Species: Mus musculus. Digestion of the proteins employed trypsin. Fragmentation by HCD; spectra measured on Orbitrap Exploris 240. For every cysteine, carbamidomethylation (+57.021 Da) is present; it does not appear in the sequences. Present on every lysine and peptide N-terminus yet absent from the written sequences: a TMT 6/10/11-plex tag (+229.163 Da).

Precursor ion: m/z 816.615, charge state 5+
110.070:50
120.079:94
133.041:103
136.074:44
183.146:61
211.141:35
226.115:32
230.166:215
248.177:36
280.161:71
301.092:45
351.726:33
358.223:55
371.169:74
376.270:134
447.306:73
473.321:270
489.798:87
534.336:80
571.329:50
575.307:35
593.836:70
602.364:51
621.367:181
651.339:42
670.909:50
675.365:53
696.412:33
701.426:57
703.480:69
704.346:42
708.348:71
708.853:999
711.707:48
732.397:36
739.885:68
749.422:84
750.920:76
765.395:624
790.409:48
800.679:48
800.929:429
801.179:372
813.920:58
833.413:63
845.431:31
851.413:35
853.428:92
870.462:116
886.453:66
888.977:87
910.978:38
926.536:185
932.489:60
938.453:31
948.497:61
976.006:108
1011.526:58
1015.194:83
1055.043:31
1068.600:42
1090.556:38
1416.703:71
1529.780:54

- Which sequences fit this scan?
  KLYDYCDIPLCASASSFECGKPQVEPK (very high)

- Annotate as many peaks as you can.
  376.270	y1
473.321	y2
602.364	y3
701.426	y4
926.536	y6
670.909	y8 2+
750.920	y9 2+
888.977	y11 2+
932.489	y12 2+
976.006	y13 2+
1011.526	y14 2+
1055.043	y15 2+
1090.556	y16 2+
489.798	b4 2+
571.329	b5 2+
651.339	b6 2+
1416.703	b7
708.853	b7 2+
1529.780	b8
765.395	b8 2+
813.920	b9 2+
870.462	b10 2+
183.146	internal-IP-CO
211.141	internal-IP
226.115	internal-PQ
371.169	internal-PLC
575.307	internal-CGK
704.346	internal-ECGK
120.079	imm. F
133.041	imm. C(cam)
136.074	imm. Y
230.166	cleaved tag

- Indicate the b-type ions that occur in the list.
  b4, b5, b6, b7, b8, b9 and b10.

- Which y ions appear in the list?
  y1, y2, y3, y4, y6, y8, y9, y11, y12, y13, y14, y15 and y16.

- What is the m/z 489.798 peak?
  m/z 489.798 is due to b4 2+, that is, the first 4 residues (KLYD), charge 2+.